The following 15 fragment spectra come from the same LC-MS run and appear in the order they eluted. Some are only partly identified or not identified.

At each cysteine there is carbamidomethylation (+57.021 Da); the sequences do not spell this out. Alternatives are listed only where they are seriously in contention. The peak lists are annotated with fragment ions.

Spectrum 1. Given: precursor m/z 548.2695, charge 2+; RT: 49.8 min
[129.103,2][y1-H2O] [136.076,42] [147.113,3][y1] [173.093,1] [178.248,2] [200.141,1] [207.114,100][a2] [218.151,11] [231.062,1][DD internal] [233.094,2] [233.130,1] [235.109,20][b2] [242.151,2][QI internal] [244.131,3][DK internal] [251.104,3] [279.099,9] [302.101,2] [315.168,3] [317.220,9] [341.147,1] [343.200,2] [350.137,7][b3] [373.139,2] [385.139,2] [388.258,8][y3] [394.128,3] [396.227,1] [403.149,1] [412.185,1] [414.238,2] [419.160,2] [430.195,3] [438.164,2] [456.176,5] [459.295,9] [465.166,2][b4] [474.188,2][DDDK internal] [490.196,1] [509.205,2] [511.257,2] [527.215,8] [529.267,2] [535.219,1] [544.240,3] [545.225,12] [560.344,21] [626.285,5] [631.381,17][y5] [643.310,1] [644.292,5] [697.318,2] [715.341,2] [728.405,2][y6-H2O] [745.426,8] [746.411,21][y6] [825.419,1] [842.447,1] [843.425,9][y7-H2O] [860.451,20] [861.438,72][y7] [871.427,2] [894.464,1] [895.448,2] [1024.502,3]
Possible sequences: {"SFDDDKQIK": "long shot"}

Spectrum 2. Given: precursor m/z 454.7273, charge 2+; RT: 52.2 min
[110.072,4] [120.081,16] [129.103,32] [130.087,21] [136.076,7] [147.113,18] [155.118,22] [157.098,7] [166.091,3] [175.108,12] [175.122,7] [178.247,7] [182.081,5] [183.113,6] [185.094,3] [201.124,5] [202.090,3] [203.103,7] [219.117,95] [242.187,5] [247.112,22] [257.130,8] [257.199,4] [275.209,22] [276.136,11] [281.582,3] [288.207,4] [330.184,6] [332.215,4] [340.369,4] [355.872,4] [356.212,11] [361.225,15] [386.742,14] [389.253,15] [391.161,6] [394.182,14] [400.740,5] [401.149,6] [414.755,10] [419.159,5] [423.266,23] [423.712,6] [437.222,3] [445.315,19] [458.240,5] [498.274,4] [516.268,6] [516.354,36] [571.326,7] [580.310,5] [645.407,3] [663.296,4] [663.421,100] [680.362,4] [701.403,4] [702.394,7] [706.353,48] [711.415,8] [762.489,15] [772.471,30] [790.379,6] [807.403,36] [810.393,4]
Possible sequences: not identified
A peptide near this m/z would explain some peaks: M[Oxidation]VFAGLKK, 2+, precursor 455.26. Ions: y1 147.113, b2 247.112, y2 275.209, b3 394.182, y4 445.315, y5 516.354, y6 663.421, y7 762.489

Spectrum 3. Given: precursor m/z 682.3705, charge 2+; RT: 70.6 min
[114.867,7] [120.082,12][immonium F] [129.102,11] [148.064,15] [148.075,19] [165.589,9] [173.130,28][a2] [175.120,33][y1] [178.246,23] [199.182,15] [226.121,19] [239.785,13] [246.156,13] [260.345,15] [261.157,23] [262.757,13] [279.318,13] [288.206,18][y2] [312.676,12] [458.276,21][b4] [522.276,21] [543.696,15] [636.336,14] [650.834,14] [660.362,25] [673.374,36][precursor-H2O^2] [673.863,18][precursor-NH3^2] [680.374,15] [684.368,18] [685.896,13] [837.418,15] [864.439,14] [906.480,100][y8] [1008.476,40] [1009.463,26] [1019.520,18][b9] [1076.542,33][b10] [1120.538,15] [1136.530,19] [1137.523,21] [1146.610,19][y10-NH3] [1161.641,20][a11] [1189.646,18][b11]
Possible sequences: {"SLRTAVDEFGLR": "long shot"}

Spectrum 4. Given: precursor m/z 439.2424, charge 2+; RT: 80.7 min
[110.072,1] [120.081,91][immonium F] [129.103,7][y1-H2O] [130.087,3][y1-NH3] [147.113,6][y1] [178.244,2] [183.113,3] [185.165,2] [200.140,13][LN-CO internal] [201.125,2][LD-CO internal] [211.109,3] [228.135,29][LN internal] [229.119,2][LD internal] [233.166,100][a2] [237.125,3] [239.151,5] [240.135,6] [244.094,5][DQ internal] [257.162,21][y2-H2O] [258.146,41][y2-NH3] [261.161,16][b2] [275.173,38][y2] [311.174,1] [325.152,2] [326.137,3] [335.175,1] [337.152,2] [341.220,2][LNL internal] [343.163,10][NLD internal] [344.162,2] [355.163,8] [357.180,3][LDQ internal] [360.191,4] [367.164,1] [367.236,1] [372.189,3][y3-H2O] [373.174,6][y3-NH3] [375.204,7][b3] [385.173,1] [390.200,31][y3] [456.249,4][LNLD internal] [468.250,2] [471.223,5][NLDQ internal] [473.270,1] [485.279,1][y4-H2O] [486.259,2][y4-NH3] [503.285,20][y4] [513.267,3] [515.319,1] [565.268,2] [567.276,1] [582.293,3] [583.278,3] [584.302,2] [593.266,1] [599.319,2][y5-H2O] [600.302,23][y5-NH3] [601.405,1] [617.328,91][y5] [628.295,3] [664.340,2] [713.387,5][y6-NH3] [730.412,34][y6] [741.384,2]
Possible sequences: {"FLNLDQK": "very likely"}
Elemental formula: C40H64N10O12; Calculated monoisotopic mass: 876.4705 Da; Backbone bonds with an ion: 6 of 6; From protein: Glutamine synthetase (gln-3, Q9U307); Taxon: Caenorhabditis elegans

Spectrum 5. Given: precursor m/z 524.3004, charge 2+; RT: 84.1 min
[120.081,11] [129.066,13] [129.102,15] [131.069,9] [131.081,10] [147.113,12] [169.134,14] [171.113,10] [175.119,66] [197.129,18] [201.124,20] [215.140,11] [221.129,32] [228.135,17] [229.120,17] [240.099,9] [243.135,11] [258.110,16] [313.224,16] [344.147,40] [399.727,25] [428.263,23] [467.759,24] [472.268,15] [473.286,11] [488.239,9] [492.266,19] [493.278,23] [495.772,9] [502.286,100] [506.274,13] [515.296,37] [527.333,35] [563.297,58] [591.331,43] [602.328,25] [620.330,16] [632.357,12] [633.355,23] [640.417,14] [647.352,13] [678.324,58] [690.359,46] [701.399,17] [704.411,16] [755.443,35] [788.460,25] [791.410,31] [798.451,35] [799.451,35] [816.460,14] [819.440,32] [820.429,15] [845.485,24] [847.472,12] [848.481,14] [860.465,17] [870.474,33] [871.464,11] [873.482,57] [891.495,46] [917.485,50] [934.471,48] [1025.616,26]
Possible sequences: no reliable match
A peptide near this m/z would explain some peaks: GAELDGPFSR, 2+, precursor 524.76. Ions: b2 129.066, y1 175.119, b3 258.110, y4 506.274, y5 563.297, y6 678.324, y7 791.410

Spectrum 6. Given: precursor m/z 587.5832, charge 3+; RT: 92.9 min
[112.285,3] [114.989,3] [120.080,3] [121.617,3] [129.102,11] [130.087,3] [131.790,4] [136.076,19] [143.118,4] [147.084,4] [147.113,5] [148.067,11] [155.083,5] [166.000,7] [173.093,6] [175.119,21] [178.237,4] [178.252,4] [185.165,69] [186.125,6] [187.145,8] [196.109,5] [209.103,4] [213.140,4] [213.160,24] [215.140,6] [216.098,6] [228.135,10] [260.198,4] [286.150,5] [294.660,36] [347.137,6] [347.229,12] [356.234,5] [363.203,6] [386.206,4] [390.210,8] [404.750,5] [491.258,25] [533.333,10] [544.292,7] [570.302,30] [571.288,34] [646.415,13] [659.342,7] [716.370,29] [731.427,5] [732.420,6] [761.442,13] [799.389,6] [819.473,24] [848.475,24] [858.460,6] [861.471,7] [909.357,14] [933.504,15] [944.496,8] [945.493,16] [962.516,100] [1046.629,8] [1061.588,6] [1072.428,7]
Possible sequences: no confident match
A peptide near this m/z would explain some peaks: LVNSDLSVSIK, 2+, precursor 587.84. Ions: y1 147.113, b2 213.160, y2 260.198, y3 347.229, y5 533.333, y6 646.415, y7 761.442, y8 848.475, y9 962.516, y10 1061.588

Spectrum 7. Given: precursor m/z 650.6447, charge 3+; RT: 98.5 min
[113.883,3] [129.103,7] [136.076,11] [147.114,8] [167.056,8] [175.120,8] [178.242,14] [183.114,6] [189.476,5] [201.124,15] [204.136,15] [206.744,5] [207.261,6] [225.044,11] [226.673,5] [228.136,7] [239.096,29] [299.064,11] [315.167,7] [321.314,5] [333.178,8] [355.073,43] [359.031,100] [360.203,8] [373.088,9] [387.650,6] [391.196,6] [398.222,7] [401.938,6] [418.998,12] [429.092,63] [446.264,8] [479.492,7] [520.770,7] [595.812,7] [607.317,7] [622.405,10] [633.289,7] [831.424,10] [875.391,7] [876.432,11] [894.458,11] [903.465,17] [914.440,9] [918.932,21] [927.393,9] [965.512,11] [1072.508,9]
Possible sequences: no peptide assigned

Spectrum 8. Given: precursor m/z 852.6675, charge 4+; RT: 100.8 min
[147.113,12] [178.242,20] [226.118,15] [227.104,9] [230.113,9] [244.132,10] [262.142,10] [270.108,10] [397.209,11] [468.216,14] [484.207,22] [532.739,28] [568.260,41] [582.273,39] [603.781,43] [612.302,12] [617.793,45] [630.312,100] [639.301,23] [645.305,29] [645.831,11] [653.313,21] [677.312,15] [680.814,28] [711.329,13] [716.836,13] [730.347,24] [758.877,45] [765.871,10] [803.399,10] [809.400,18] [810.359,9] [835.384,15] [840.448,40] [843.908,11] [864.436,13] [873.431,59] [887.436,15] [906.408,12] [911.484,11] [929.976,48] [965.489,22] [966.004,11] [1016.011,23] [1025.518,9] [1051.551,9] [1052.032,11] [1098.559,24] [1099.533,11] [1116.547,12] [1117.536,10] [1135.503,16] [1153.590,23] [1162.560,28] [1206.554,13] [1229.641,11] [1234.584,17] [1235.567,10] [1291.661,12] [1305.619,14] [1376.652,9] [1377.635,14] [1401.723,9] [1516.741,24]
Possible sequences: no reliable match
A peptide near this m/z would explain some peaks: VPEAVHQGTDEAAATAIGATPEHGANAPLPGDVDK, 4+, precursor 852.42. Ions: y1 147.113, y2 262.142, b4 397.209, y6 630.312, y8 840.448, y9 911.484, y12 1153.590, b14 1376.652, y15 1516.741

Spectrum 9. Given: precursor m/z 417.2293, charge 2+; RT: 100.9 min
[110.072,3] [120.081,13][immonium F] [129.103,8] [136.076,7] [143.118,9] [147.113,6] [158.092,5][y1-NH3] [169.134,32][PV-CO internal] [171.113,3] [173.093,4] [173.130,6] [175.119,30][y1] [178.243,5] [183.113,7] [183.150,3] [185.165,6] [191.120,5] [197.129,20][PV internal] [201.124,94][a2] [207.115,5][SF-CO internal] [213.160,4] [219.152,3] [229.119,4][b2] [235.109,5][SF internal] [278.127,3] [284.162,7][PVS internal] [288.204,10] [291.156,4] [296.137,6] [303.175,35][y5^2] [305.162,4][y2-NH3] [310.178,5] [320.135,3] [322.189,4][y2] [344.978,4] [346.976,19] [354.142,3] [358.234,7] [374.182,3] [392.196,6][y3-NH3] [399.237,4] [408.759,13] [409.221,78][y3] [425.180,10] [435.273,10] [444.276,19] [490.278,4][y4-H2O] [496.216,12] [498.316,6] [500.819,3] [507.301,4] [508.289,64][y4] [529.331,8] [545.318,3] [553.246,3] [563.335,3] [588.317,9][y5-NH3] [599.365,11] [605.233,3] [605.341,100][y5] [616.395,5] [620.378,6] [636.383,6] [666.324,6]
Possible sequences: {"DLPVSFR": "very likely"}
Elemental formula: C38H60N10O11; Calculated monoisotopic mass: 832.4443 Da; Backbone bonds with an ion: 5 of 6; From protein: tRNA (cytosine(34)-C(5))-methyltransferase (nsun-2, Q9BL15); Taxon: Caenorhabditis elegans

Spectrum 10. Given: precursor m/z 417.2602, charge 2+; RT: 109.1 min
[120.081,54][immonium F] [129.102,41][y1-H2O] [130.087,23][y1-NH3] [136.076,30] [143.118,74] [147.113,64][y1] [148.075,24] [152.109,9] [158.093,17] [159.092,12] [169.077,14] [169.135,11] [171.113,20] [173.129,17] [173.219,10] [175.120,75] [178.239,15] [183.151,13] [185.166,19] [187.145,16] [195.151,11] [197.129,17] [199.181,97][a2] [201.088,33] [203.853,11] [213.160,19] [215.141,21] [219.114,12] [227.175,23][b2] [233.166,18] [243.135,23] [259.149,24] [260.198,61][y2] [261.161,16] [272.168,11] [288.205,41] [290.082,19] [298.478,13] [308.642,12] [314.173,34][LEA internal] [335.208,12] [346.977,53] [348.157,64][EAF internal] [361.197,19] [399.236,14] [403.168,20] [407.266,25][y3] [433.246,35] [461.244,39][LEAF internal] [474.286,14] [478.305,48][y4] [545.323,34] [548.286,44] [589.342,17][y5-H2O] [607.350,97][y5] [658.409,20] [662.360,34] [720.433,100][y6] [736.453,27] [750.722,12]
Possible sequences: {"ILEAFIK": "very likely"}
Elemental formula: C41H68N8O10; Calculated monoisotopic mass: 832.5058 Da; Backbone bonds with an ion: 6 of 6

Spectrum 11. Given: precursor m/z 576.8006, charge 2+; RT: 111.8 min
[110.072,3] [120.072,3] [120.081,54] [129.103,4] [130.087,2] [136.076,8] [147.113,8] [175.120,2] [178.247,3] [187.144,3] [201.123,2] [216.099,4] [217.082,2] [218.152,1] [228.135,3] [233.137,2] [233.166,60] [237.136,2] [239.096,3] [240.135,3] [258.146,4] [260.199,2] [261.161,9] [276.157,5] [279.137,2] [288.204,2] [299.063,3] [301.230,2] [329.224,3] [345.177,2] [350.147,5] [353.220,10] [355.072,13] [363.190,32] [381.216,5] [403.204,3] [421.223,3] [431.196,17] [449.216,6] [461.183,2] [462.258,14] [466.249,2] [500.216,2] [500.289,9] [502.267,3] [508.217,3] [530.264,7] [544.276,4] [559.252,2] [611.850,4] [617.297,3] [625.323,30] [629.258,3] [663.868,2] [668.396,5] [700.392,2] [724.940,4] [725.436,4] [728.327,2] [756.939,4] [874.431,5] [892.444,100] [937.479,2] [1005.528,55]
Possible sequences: no confident match

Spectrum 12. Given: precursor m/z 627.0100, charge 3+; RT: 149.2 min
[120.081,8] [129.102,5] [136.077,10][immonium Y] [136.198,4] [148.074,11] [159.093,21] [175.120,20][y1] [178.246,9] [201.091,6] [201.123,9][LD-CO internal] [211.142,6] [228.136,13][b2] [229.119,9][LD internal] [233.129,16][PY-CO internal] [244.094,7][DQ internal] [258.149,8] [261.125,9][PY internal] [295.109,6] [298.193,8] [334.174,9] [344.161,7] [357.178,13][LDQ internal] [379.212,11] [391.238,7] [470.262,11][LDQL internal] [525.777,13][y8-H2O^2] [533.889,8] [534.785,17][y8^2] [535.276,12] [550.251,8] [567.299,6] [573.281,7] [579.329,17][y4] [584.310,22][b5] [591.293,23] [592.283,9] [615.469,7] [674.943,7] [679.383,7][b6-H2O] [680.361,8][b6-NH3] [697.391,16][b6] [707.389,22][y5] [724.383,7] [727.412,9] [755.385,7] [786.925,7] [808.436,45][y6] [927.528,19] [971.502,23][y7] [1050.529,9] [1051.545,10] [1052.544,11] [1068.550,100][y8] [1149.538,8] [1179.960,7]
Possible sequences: {"LNLDQLIPYTQYQIR selected as M+1": "very likely"}
Elemental formula: C86H136N22O25; Calculated monoisotopic mass: 1877.0047 Da; Backbone bonds with an ion: 9 of 14

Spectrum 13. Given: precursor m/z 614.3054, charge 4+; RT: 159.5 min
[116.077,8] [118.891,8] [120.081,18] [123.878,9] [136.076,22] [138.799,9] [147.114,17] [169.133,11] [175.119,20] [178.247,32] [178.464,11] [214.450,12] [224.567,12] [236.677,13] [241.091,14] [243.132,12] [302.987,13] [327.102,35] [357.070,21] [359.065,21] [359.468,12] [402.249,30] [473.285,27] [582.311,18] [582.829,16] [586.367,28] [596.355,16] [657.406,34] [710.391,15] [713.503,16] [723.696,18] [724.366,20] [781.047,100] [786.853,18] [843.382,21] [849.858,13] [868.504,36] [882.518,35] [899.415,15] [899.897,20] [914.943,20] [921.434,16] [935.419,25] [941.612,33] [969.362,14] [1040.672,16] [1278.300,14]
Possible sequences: none found

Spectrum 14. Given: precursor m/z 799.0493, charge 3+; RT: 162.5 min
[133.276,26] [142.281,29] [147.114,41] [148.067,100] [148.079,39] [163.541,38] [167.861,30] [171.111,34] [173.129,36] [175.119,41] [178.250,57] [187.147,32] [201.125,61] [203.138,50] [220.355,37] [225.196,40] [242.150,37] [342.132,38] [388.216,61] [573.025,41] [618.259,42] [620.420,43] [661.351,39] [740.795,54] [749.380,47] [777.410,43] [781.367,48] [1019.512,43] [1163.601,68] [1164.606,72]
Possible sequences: none found

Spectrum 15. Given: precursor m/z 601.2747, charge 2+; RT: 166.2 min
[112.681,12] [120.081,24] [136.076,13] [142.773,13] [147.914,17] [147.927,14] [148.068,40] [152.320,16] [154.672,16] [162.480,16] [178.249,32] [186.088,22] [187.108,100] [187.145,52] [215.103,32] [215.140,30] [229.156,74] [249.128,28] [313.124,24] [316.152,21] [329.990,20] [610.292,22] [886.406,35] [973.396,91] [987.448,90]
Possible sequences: not identified

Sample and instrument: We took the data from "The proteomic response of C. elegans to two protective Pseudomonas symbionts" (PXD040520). Species sampled: Caenorhabditis elegans. Sample details: material: whole body; genotype: wild type; treatment: Pseudomonas lurida MYb11; time: 12 h post L4 (young adult); medium: peptone-free medium plates. Cleavage enzyme: trypsin. Run on Orbitrap Fusion Lumos, fragmented with HCD.